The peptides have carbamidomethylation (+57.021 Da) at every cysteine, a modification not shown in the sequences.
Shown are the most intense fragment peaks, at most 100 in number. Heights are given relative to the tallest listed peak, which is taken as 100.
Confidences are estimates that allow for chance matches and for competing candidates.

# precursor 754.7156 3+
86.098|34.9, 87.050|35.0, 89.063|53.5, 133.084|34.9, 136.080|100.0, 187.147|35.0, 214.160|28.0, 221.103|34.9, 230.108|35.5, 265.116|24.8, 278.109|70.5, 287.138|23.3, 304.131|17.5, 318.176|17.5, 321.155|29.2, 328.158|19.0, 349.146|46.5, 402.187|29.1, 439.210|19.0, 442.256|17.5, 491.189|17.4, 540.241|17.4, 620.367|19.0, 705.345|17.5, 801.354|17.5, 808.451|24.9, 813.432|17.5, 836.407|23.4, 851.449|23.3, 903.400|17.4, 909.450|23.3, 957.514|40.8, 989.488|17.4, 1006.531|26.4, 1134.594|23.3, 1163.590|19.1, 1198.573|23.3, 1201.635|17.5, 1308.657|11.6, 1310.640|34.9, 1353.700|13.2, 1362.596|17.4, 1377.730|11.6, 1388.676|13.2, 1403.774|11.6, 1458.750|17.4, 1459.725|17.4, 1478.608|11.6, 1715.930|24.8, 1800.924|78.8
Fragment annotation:
* 86.098 = immonium L/I
* 278.109 = b3
* 321.155 = a4
* 349.146 = b4
* 957.514 = y16++
* 1198.573 = y9
* 1308.657 = b13
* 1458.750 = y11
* 1800.924 = y15
Putative IDs:
1. YGGAITAGLFLN[Deamidated]EFIRDEFK | uncertain, 40%
Observed mass: 2261.125 Da

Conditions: Experimental condition: organism: Helicobacter pylori. The protease here was trypsin.